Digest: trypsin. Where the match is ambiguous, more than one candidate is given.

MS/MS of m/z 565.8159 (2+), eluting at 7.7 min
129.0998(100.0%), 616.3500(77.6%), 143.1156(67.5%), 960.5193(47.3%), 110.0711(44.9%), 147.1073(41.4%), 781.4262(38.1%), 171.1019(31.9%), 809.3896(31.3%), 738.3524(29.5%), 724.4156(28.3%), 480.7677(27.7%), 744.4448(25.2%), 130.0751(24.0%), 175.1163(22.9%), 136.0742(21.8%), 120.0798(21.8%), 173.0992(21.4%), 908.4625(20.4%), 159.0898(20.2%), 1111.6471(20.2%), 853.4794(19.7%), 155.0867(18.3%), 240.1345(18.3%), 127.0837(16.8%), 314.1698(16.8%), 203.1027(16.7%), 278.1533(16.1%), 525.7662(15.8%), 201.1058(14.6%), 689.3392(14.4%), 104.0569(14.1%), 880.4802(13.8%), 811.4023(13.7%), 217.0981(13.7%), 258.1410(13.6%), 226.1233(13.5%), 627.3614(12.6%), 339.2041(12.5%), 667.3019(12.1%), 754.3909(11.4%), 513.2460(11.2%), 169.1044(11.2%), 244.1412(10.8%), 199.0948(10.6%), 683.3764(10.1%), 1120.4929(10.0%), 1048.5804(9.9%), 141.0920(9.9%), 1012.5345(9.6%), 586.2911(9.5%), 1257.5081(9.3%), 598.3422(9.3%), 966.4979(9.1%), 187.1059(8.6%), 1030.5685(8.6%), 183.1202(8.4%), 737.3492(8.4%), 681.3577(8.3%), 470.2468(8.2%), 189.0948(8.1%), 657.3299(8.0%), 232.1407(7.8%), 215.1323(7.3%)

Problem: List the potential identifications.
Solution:
1. GLSEKPAGLMK, probability 99%

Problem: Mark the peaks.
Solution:
* 143.12 = a2
* 240.13 = b3-H2O
* 278.15 = y2
* 339.20 = internal-PAGL
* 470.25 = internal-PAGLM
* 480.77 = y9++
* 616.35 = y6
* 683.38 = b7
* 744.44 = y7
* 853.48 = b9
* 960.52 = y9

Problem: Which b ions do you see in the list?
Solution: b7 and b9.